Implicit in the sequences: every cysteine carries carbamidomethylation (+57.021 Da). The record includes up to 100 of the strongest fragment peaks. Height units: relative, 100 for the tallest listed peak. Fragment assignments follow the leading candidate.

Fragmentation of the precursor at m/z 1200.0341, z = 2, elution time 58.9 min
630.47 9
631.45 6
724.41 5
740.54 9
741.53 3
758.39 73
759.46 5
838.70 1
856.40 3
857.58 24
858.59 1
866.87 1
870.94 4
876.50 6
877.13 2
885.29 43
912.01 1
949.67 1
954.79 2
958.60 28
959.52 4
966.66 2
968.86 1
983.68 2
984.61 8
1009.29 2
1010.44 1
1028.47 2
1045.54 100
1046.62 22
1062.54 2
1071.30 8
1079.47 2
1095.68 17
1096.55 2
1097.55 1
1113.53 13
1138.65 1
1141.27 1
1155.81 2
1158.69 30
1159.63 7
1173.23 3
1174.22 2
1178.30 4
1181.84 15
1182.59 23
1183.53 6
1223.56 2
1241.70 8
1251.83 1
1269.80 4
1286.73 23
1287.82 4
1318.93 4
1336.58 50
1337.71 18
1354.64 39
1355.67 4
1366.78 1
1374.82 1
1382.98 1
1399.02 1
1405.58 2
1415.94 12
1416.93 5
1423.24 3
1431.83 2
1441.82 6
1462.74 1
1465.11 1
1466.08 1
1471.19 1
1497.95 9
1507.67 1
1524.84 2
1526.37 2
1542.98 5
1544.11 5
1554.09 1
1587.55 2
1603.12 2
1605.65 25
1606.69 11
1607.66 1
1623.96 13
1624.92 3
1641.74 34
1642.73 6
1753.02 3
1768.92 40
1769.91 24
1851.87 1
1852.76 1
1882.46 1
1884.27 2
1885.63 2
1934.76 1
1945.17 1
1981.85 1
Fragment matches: y5 = 630.47, y6 = 758.39, y6 isotope = 759.46, b7 = 856.40, y7 = 857.58, y7 isotope = 858.59, y15^2 = 885.29, y8 = 958.60, y8 isotope = 959.52, b8 = 984.61, y9-17 = 1028.47, y9 = 1045.54, y9 isotope = 1046.62, y18^2 = 1071.30, b9 = 1113.53, y10 = 1158.69, y10 isotope = 1159.63, b10 = 1241.70, y11-17 = 1269.80, y11 = 1286.73, y11 isotope = 1287.82, b11-18 = 1336.58, b11-18 isotope = 1337.71, b11 = 1354.64, b11 isotope = 1355.67, y12 = 1415.94, y12 isotope = 1416.93, b12 = 1441.82, b14 = 1641.74, b14 isotope = 1642.73, y15 = 1768.92, b15 = 1769.91
Sequence: EEQEDPQQEQISTVQENDPR
Conf.: 99%
Chemical formula: C96H151N29O43; Share of listed intensity explained: 72%; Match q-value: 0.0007; Neutral mass: 2398.054 Da; Residues whose order the peaks leave open: Q3-D5, P6-Q7, E16-R20

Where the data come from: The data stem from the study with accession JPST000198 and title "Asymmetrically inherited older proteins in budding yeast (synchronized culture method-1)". The sample comes from Saccharomyces cerevisiae. Sample conditions: material: mother cells; treatment: alpha-factor synchronization; time: one cell cycle after G1 release; fraction: fraction 1. enzyme=trypsin. Spectrometer: LTQ Orbitrap. Fragment m/z values are accurate only to about 0.5.